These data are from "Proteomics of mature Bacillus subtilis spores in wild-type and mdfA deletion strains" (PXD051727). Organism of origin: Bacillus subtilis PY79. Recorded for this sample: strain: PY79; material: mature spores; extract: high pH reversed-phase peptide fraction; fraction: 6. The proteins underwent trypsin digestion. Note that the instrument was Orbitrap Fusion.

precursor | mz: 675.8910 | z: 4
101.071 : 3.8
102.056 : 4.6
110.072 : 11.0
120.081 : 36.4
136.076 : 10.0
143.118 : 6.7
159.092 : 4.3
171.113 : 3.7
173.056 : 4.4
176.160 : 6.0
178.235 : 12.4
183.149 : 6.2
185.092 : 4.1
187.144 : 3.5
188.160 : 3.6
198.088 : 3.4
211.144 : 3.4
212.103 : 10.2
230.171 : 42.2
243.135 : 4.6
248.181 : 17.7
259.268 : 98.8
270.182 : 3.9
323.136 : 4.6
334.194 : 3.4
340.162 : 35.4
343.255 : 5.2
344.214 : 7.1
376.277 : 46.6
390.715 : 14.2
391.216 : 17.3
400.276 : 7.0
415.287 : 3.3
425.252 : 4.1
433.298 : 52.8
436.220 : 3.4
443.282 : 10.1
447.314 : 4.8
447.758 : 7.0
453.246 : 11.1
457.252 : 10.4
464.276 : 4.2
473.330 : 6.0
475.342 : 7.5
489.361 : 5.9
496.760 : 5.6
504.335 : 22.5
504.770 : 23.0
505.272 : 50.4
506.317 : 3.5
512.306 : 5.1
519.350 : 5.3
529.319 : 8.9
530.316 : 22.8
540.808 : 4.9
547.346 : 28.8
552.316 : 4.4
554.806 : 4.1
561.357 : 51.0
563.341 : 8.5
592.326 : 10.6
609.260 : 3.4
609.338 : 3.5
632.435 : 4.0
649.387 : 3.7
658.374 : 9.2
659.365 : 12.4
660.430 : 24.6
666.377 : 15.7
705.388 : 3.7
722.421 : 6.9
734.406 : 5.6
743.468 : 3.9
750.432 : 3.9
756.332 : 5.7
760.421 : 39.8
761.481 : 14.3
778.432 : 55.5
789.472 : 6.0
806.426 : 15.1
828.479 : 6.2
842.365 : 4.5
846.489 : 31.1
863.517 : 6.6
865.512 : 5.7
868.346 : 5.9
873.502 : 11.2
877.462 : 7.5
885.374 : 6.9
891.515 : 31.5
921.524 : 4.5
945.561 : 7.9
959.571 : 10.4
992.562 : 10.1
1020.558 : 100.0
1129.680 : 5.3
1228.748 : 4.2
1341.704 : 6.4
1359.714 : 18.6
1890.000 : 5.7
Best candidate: (tmt)-NVSFTLEPNQIVGLIGLN(deam)GAGK(tmt)
Confidence: 0.95
Modified residues: a TMT 6/10/11-plex tag on the N-terminus, deamidation on N18 and a TMT 6/10/11-plex tag on K22; Chemical formula: C116[13C]8H204N28[15N]2O36; Error: +3.2 ppm; Explained intensity: 54%; Bonds covered: 16 of 21; Protein match: ABC-type transporter ATP-binding protein EcsA (ecsA, P55339); Residues whose order the peaks leave open: F4-T5, P8-Q10, G13-L14, L17-N18
Matched peaks: b7 (1020.558); b5 (778.432); y2 (433.298); y4 (561.357); y1 (376.277); whole tag (230.171); b5-H2O (760.421); immonium F (120.081); int PNQ (340.162); b6 (891.515); y7 (846.489); b3 (530.316); y3 (504.335); b10 (1359.714); b6-H2O (873.502); int PNQI (453.246); y8 (959.571); int PN (212.103); a7 (992.562); b2 (443.282); b1 (344.214); int GL-CO (143.118); a6 (863.517); b10-H2O (1341.704); y6 (789.472); y10 (1129.680); b3-H2O (512.306); immonium E (102.056); int LE (243.135); int N(deam)G (173.056); int PNQIV (552.316); y11 (1228.748); a5 (750.432); int IVG (270.182); immonium Q (101.071); int GL (171.113); int PNQIVG (609.338); a2 (415.287)